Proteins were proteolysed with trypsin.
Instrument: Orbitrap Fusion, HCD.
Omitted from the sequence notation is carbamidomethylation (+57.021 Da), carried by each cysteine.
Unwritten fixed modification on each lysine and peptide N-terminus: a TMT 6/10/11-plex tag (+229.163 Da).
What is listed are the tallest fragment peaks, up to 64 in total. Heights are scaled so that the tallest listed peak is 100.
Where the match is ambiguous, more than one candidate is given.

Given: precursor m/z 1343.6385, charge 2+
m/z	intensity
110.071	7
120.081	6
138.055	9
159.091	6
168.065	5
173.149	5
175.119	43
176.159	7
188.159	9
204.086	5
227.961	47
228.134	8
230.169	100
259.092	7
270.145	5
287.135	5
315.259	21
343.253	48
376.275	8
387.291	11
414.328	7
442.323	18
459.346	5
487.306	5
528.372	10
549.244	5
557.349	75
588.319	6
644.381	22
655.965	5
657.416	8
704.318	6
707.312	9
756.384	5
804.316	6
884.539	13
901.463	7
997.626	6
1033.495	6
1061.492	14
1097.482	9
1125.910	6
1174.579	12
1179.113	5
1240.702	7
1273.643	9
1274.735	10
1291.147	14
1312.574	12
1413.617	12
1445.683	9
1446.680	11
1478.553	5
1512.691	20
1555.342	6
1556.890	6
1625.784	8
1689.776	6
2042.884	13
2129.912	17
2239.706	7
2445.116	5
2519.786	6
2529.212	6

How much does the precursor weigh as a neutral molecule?
Neutral mass: 2685.262 Da; formula: (m/z − 1.00728) × 2.

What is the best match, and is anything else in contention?
LVDSPCCIVTSQFGWSANMER
Confidence: confident

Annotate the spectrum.
230.17 is intact tag, 557.35 is b3, 343.25 is b1, 175.12 is y1, 644.38 is b4, 315.26 is a1, 1512.69 is y13, 442.32 is b2, 2129.91 is y18, 1061.49 is b7, 2042.88 is y17, 1174.58 is b8, 1413.62 is y12, 1312.57 is y11, 1273.64 is b9, 707.31 is y6, 1097.48 is y9, 1625.78 is y14, 414.33 is a2, 901.46 is b6, 120.08 is imm(F), 1033.50 is a7, 159.09 is imm(W), 549.24 is y4, 287.14 is y2-17

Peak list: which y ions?
y1, y4, y6, y9, y11, y12, y13, y14, y17 and y18.